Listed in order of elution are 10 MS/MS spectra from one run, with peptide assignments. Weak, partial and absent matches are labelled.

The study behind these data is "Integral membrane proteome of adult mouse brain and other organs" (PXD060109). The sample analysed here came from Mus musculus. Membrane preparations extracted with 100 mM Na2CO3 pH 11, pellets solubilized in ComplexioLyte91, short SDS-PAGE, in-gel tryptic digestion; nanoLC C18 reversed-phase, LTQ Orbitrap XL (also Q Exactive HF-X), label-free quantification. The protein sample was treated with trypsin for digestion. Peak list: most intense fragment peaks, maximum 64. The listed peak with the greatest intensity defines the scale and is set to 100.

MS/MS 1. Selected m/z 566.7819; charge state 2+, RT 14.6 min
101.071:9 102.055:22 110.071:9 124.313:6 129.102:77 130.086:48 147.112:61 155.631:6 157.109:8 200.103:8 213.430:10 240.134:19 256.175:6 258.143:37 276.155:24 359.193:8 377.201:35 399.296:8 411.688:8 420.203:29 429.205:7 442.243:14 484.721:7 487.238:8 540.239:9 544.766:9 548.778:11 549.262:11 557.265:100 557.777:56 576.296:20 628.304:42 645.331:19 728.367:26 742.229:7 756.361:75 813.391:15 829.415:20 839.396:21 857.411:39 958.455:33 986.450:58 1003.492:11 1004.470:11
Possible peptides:
  RVGEN[+0.9840]AQTEK | 99%
Modifications: deamidation on N5; Formula: C45H77N15O19; Error: -2.4 ppm; Bonds covered: 7 of 9
Fragment assignments:
- 147.112: y1
- 276.155: y2
- 377.201: y3
- 576.296: y5
- 256.175: b2
- 442.243: b4
- 557.265: b5
- 628.304: b6
- 756.361: b7
- 857.411: b8
- 429.205: b8++
- 986.450: b9
- 129.102: y1-H2O
- 130.086: y1-NH3
- 258.143: y2-H2O
- 359.193: y3-H2O
- 958.455: y9-H2O
- 540.239: b5-NH3
- 839.396: b8-H2O
- 420.203: b8-H2O++
- 484.721: b9-H2O++
- 728.367: a7
- 829.415: a8
- 557.777: prec-H2O++
- 200.103: internal AQ
- 101.071: Imm-Q
- 102.055: Imm-E

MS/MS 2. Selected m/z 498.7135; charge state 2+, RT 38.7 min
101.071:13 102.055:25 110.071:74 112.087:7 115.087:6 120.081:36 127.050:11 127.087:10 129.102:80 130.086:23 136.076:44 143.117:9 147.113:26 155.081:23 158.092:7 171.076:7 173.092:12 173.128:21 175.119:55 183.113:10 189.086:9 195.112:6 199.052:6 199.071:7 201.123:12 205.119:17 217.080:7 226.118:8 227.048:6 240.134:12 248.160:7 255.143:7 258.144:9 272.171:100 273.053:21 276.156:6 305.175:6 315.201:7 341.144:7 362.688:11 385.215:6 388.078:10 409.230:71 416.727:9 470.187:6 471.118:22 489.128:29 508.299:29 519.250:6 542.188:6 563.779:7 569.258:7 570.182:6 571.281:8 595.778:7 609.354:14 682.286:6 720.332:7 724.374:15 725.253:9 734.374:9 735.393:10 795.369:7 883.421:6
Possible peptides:
  C[+39.9949]EDTVHPR | 75%
Fragment assignments:
- 175.119: y1
- 272.171: y2
- 409.230: y3
- 508.299: y4
- 609.354: y5
- 305.175: y5++
- 724.374: y6
- 362.688: y6++
- 273.053: b2
- 388.078: b3
- 489.128: b4
- 725.253: b6
- 158.092: y1-NH3
- 255.143: y2-NH3
- 471.118: b4-H2O
- 570.182: b5-H2O
- 173.128: internal TV-CO
- 183.113: internal TV-H2O
- 189.086: internal DT-CO
- 199.071: internal DT-H2O
- 201.123: internal TV
- 217.080: internal DT
- 102.055: Imm-E
- 110.071: Imm-H
- 112.087: Imm-R-NH3

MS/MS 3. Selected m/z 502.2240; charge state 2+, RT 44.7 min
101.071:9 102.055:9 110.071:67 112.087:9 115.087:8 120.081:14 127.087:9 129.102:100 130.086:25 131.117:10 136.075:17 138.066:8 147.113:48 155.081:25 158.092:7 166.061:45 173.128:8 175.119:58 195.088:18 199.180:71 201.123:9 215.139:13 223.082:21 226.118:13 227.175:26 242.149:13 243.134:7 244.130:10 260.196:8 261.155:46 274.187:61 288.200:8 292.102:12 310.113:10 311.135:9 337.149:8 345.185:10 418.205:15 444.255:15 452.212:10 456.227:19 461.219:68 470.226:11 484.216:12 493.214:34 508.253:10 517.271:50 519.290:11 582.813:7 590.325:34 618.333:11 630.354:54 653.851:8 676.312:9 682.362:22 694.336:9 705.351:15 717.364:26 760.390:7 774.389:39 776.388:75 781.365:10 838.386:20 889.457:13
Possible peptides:
  [+27.9949]-HGSWVM[+15.9949]SR | 85%
Modifications: formylation on the N-terminus and oxidation on M6; Formula: C42H62N14O13S; Error: -0.7 ppm; Bonds covered: 5 of 7
Fragment assignments:
- 175.119: y1
- 508.253: y4
- 694.336: y5
- 781.365: y6
- 838.386: y7
- 166.061: b1
- 223.082: b2
- 310.113: b3
- 158.092: y1-NH3
- 345.185: y3-CH4SO
- 444.255: y4-CH4SO
- 717.364: y6-CH4SO
- 774.389: y7-CH4SO
- 292.102: b3-H2O
- 138.066: a1
- 195.088: a2
- 470.226: prec-CH4SO++
- 493.214: prec-H2O++
- 110.071: Imm-H
- 112.087: Imm-R-NH3

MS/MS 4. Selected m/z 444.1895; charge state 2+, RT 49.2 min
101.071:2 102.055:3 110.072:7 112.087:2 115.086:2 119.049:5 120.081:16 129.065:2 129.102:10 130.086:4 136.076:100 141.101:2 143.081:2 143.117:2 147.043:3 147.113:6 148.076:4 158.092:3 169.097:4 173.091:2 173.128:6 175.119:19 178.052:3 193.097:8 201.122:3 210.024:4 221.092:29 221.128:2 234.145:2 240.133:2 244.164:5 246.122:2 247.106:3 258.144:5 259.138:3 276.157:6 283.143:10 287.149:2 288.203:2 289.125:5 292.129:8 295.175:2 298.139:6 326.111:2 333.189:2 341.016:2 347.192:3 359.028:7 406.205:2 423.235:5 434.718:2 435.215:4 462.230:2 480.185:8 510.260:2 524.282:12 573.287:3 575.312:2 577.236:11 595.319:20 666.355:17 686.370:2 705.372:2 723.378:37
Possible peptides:
  FYPPGC[+47.9847]R | 45%
Fragment assignments:
- 175.119: y1
- 326.111: y2
- 480.185: y4
- 577.236: y5
- 289.125: y5++
- 158.092: y1-NH3
- 283.143: a2
- 112.087: Imm-R-NH3
- 120.081: Imm-F
- 136.076: Imm-Y

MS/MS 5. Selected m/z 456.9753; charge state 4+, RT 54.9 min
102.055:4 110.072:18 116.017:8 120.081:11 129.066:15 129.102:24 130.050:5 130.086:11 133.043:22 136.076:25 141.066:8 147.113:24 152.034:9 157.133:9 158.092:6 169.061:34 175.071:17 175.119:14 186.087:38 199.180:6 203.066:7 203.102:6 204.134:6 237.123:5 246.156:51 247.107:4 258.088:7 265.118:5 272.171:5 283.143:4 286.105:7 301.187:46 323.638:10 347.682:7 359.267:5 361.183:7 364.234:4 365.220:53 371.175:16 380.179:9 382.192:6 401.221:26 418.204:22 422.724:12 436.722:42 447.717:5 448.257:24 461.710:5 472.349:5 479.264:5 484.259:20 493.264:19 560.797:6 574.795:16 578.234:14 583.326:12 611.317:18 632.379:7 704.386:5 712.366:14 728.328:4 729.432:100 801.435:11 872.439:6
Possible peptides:
  LIHEGGAH[+57.0215]IYVC[+57.0215]GDAR | 50%
  LIHE[+57.0215]GGAHIYVC[+57.0215]GDAR | 10%
  [+57.0215]-LIHEGGAHIYVC[+57.0215]GDAR | 5%
  LIH[+57.0215]EGGAHIYVC[+57.0215]GDAR | 5%
Positional isomers that this scan does not fully resolve.
Fragment assignments for the first candidate:
- 175.119: y1
- 246.156: y2
- 361.183: y3
- 418.204: y4
- 578.234: y5
- 364.234: b3
- 872.439: b8
- 436.722: b8++
- 493.264: b9++
- 574.795: b10++
- 158.092: y1-NH3
- 484.259: b9-H2O++
- 199.180: a2
- 186.087: internal GGA
- 102.055: Imm-E
- 110.072: Imm-H
- 133.043: Imm-C(cam)
- 136.076: Imm-Y

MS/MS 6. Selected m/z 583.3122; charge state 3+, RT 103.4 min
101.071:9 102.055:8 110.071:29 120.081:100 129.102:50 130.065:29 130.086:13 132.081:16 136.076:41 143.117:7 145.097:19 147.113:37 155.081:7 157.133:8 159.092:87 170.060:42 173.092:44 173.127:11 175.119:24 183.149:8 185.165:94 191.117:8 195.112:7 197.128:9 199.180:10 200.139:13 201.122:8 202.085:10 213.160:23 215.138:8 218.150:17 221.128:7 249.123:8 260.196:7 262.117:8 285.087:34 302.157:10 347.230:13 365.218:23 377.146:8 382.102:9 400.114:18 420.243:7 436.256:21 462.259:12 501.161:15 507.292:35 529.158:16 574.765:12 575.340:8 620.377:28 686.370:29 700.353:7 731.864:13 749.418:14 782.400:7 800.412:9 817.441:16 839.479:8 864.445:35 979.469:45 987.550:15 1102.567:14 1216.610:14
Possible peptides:
  VITAFNDGLNQLDSLK | 75%
Fragment assignments:
- 147.113: y1
- 260.196: y2
- 347.230: y3
- 462.259: y4
- 575.340: y5
- 817.441: y7
- 987.550: y9
- 1102.567: y10
- 1216.610: y11
- 213.160: b2
- 129.102: y1-H2O
- 130.086: y1-NH3
- 686.370: y6-NH3
- 800.412: y7-NH3
- 185.165: a2
- 377.146: internal FND
- 101.071: Imm-Q
- 120.081: Imm-F

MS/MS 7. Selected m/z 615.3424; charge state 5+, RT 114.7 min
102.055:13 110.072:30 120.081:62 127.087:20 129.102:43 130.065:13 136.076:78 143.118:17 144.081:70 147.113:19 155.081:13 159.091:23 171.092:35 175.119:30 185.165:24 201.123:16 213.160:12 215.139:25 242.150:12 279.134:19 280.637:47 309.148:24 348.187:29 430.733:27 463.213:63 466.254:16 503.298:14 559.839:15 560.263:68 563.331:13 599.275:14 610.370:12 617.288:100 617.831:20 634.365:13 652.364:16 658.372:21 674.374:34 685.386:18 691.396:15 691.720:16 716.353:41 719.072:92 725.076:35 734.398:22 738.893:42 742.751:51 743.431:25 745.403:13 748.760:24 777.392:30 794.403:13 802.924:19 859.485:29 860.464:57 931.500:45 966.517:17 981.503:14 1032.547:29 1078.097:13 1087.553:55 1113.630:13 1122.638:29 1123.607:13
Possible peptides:
  RPEKPVLQGLTFTLHPGTVTALVGPN[+0.9840]GSGK | 85%
Modifications: deamidation on N26; Formula: C138H226N38O41; Error: -0.4 ppm; Bonds covered: 14 of 29
Fragment assignments:
- 147.113: y1
- 348.187: y4
- 463.213: y5
- 560.263: y6
- 280.637: y6++
- 617.288: y7
- 309.148: y7++
- 716.353: y8
- 503.298: b9++
- 559.839: b10++
- 610.370: b11++
- 859.485: b15++
- 658.372: b18+++
- 691.396: b19+++
- 725.076: b20+++
- 1122.638: b21++
- 748.760: b21+++
- 129.102: y1-H2O
- 599.275: y7-H2O
- 1078.097: b20-H2O++
- 1113.630: b21-H2O++
- 102.055: Imm-E
- 110.072: Imm-H
- 120.081: Imm-F

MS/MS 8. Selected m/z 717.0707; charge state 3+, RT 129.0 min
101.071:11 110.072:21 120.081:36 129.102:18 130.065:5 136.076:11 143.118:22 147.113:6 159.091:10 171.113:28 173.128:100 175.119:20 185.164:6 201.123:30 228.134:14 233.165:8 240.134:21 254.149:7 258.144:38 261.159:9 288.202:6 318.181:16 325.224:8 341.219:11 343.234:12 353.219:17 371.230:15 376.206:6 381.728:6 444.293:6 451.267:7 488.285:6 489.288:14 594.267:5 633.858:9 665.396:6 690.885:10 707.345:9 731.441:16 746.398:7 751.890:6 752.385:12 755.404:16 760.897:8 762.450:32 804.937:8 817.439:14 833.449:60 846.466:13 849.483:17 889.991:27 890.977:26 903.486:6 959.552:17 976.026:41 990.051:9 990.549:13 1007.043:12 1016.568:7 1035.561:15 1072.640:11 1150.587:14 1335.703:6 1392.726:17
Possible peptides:
  VASLIGVEGGH[+57.0215]LIDSSLGVLR | 70%
Fragment assignments:
- 175.119: y1
- 288.202: y2
- 444.293: y4
- 731.441: y7
- 846.466: y8
- 959.552: y9
- 1072.640: y10
- 633.858: y11++
- 690.885: y13++
- 755.404: y14++
- 804.937: y15++
- 833.449: y16++
- 889.991: y17++
- 990.051: y19++
- 171.113: b2
- 258.144: b3
- 371.230: b4
- 746.398: y14-H2O++
- 1016.568: y20-H2O++
- 240.134: b3-H2O
- 353.219: b4-H2O
- 143.118: a2
- 343.234: a4
- 110.072: Imm-H
- 990.549: y19++ isotope

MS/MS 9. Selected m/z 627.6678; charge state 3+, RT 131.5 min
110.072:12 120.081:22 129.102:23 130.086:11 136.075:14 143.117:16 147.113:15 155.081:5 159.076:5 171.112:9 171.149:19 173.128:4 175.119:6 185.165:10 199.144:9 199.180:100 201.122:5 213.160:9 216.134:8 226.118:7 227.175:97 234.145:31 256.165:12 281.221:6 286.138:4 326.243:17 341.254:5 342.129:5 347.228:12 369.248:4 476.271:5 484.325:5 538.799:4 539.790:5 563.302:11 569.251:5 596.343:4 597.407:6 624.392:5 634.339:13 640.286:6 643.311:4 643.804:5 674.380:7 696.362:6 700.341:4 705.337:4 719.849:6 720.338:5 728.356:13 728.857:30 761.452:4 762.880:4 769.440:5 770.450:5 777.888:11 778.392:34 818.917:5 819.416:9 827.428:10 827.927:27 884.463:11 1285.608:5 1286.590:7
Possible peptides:
  ILVVGIGNSAADIASELSK with an aluminium ion in place of three protons (+23.958 Da); the site is not settled | 90%
Fragment assignments:
- 147.113: y1
- 234.145: y2
- 347.228: y3
- 476.271: y4
- 563.302: y5
- 634.339: y6
- 1286.590: y13
- 700.341: y14++
- 884.463: y18++
- 227.175: b2
- 326.243: b3
- 129.102: y1-H2O
- 130.086: y1-NH3
- 216.134: y2-H2O
- 719.849: y15-H2O++
- 720.338: y15-NH3++
- 818.917: y17-H2O++
- 199.180: a2
- 143.117: internal GI-CO
- 159.076: internal SA
- 171.112: internal GI
- 171.149: internal VV-CO
- 173.128: internal LS-CO
- 185.165: internal LV-CO
- 199.144: internal VV
- 201.122: internal LS
- 213.160: internal LV
- 256.165: internal VVG
- 369.248: internal LVVG
- 819.416: y17-H2O++ isotope

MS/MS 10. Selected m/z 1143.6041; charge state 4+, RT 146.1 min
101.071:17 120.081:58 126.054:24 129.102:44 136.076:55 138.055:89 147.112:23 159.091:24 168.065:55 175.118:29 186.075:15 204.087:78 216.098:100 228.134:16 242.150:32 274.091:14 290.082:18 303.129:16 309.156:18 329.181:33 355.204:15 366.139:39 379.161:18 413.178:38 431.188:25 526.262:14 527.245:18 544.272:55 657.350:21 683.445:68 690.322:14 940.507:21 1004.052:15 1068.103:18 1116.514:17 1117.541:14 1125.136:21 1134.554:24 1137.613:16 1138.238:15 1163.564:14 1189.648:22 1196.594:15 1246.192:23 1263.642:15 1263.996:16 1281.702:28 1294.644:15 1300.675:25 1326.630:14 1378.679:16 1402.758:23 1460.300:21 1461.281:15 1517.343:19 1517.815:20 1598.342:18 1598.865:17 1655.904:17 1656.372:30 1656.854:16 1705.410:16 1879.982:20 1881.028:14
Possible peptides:
  SQSQILQTNYVDYLDELALEIGAKPDFVSLFFKDPK[+27.9949]LAVK | 35%
Fragment assignments:
- 147.112: y1
- 683.445: y6
- 1068.103: y19++
- 216.098: b2
- 303.129: b3
- 431.188: b4
- 544.272: b5
- 657.350: b6
- 1163.564: b10
- 129.102: y1-H2O
- 413.178: b4-H2O
- 526.262: b5-H2O
- 527.245: b5-NH3
- 242.150: internal IGA
- 329.181: internal SQI
- 379.161: internal TNY
- 101.071: Imm-Q
- 120.081: Imm-F
- 136.076: Imm-Y